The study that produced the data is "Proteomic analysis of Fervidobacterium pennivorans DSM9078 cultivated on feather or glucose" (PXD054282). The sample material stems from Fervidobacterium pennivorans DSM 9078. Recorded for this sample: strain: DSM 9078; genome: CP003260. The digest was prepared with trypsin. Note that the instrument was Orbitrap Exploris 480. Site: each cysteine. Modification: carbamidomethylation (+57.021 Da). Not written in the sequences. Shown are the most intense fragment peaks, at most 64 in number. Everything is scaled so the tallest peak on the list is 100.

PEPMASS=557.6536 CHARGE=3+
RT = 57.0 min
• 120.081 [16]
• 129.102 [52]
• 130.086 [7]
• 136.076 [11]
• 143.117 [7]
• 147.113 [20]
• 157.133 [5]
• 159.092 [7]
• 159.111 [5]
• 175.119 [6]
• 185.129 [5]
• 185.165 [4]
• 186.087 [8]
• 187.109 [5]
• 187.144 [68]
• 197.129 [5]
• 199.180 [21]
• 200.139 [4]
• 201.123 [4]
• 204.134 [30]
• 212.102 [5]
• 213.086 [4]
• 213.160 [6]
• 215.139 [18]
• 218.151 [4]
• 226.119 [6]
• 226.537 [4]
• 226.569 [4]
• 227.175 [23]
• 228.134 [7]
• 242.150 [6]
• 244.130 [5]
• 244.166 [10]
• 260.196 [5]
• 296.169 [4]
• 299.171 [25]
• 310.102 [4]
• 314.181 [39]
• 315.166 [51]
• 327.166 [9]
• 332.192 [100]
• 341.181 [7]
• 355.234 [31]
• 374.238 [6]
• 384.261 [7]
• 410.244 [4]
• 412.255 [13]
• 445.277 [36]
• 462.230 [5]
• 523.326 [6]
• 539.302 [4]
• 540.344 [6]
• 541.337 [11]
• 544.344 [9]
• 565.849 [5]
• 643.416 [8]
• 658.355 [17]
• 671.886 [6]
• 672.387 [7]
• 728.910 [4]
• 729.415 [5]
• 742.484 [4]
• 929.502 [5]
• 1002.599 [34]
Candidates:
1) TLNPDKPYVVVLGGAK	0.99
Modified residues: none; Error: -0.8 ppm; Explained intensity: 65%; Cleavages seen: 11 of 15; Protein's organism: Fervidobacterium pennivorans; Measured neutral mass: 1669.939 Da; Specificity: one end was not made by the enzyme; Stretches of unproven order: T1-L2, P4-D5, P7-Y8
Fragment matches: y1 (147.113); y2 (218.151); y4 (332.192); y5 (445.277); y6 (544.344); y7 (643.416); y8 (742.484); y10 (1002.599); y11 2+ (565.849); y13 2+ (671.886); y14 2+ (728.910); b2 (215.139); y1-H2O (129.102); y1-NH3 (130.086); y2-H2O (200.139); y2-NH3 (201.123); y4-H2O (314.181); y4-NH3 (315.166); b2-H2O (197.129); a2 (187.144); int(VL-CO) (185.165); int(GGA) (186.087); int(NP) (212.102); int(PD) (213.086); int(VL) (213.160); int(LN) (228.134); int(DK) (244.130); int(LGGA) (299.171); int(PDK) (341.181); immonium Y (136.076); y13 2+ isotope (672.387); y14 2+ isotope (729.415)